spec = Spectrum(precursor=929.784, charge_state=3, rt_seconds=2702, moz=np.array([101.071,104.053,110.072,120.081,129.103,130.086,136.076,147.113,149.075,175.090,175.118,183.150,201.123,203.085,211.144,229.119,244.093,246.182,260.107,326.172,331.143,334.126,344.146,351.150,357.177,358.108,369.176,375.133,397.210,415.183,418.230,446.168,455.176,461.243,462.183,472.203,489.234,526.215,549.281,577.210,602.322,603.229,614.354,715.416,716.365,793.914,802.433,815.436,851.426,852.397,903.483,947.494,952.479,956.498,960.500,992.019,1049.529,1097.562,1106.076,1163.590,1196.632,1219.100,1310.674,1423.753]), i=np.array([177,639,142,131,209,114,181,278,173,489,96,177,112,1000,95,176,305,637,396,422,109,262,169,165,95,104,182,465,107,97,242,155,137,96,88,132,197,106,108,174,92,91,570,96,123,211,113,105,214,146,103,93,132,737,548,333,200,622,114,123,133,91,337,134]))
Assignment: MAMQDLDAPIDYINVHGTSTPVGDVK (confident, 99%)
PTMs: none
Bond coverage: 20 of 25
Identified fragments:
- 101.071: imm Q
- 104.053: imm M
- 110.072: imm H
- 129.103: y1-H2O
- 130.086: y1-NH3
- 136.076: imm Y
- 147.113: y1
- 175.090: a2
- 183.150: internal PI-CO
- 201.123: internal DL-CO
- 203.085: b2
- 211.144: internal PI
- 229.119: internal DL
- 244.093: internal QD
- 246.182: y2
- 260.107: internal MQ
- 326.172: internal PID
- 331.143: internal AMQ
- 334.126: b3
- 344.146: internal DLD
- 357.177: internal QDL
- 369.176: internal PVGD
- 375.133: internal MQD
- 397.210: internal LDAP
- 415.183: internal DLDA
- 418.230: y4
- 462.183: b4
- 472.203: internal QDLD
- 489.234: internal PIDY
- 549.281: y11^2
- 577.210: b5
- 602.322: internal PIDYI
- 614.354: y6
- 716.365: internal PIDYIN
- 793.914: y15^2
- 802.433: y8
- 851.426: y16^2
- 903.483: y9
- 947.494: y18-H2O^2
- 956.498: y18^2
- 960.500: y10
- 992.019: y19^2
- 1049.529: y20^2
- 1097.562: y11
- 1106.076: y21^2
- 1163.590: y22^2
- 1196.632: y12
- 1219.100: y23-NH3^2
- 1310.674: y13
- 1423.753: y14

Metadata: Digested with trypsin. Instrument for these spectra: Q Exactive.